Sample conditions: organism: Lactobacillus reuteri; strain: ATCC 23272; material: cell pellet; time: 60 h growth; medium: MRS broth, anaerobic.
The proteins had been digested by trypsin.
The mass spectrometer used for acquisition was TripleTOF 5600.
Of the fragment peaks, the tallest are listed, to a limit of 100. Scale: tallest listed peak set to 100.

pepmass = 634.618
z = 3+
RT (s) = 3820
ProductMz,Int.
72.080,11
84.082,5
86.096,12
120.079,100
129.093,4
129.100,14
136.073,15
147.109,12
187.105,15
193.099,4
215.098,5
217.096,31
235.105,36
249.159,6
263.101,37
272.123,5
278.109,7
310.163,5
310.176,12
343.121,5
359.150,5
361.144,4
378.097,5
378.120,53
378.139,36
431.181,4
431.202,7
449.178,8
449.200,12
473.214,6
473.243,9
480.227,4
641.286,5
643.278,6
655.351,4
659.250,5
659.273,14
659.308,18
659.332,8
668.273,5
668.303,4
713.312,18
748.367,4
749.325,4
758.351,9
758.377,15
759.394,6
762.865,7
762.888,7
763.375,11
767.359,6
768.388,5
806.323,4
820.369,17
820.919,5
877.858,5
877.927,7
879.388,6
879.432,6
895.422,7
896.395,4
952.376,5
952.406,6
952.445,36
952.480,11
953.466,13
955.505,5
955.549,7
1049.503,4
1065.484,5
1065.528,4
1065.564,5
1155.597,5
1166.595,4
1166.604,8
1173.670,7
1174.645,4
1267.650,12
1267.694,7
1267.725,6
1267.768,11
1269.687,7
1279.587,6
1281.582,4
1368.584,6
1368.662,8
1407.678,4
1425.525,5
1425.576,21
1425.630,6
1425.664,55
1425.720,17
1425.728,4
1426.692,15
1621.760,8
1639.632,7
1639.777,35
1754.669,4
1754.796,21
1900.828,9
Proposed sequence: FDDVGSDTLGHVGEYYK
Estimated confidence: 99%
Formula: C85H120N20O30 | Matched intensity: 54% | Organism: Limosilactobacillus reuteri | Precursor neutral mass: 1900.832 Da
Identified fragments: imm(F) = 120.079; y13 = 1425.664; b2 = 263.101; b3 = 378.139; a2 = 235.105; y8 = 952.445; y15 = 1639.777; y16 = 1754.796; y5 = 659.308; y13++ = 713.312; y15++ = 820.369; y6 = 758.377; imm(Y) = 136.073; y1-H2O = 129.100; y1 = 147.109; y2 = 310.176; VGEY internal = 449.200; imm(L/I) = 86.096; imm(V) = 72.080; y14++ isotope = 763.375; y3 = 473.243; y12 = 1368.662; y15-H2O = 1621.760; y14++ = 762.865; y16++ = 877.927; y7 = 895.422; imm(K-NH3) = 84.082; y11++ = 641.286; DVGS internal = 359.150; DVG internal = 272.123; y11 = 1281.582; y9 = 1065.528; y10 = 1166.595; y13-H2O = 1407.678